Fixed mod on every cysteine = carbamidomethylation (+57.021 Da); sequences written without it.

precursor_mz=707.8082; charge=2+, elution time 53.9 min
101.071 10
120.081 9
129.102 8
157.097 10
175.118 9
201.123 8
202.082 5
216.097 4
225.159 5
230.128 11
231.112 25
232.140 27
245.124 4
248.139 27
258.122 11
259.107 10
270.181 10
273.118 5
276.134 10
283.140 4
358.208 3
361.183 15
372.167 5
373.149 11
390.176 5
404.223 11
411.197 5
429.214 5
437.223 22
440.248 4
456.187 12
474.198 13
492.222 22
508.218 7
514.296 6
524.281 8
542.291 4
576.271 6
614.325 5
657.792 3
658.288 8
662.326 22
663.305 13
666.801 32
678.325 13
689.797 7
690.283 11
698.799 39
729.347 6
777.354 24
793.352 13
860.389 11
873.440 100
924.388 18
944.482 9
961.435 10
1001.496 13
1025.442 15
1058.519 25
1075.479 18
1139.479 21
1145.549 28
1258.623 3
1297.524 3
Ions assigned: precursor-H2O(2+) 698.799, y2 232.140, a2 248.139, y7 777.354, y4 492.222, y6 662.326, y10 1139.479, y8 924.388, y10-CH4SO 1075.479, y9 1025.442, y3 361.183, b4-NH3 474.198, b3-NH3 373.149, b2-H2O 258.122, y8-CH4SO 860.389, y9-CH4SO 961.435, a1 101.071, b2 276.134, b2-NH3 259.107, imm(F) 120.081, y1 175.118, b3-H2O 372.167, b3 390.176
Peptide matches:
* QFNTM[Oxidation]DGIMEGR - leaning
* QFNTMDGIM[Oxidation]EGR - doubtful
Probable co-eluting peptide: GVLSGGAPLSGDTQR/2 at m/z 707.87, with b2 157.097, b3 270.181, y3 404.223, b7 542.291, y5 576.271, y6 663.305, y8 873.440, y9 944.482, y10 1001.496, y11 1058.519, y12 1145.549

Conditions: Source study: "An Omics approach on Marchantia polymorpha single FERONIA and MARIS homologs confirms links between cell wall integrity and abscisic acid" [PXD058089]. In terms of species, the sample is from Marchantia polymorpha. Digest: trypsin. Fragmentation by HCD; spectra measured on Q Exactive Plus.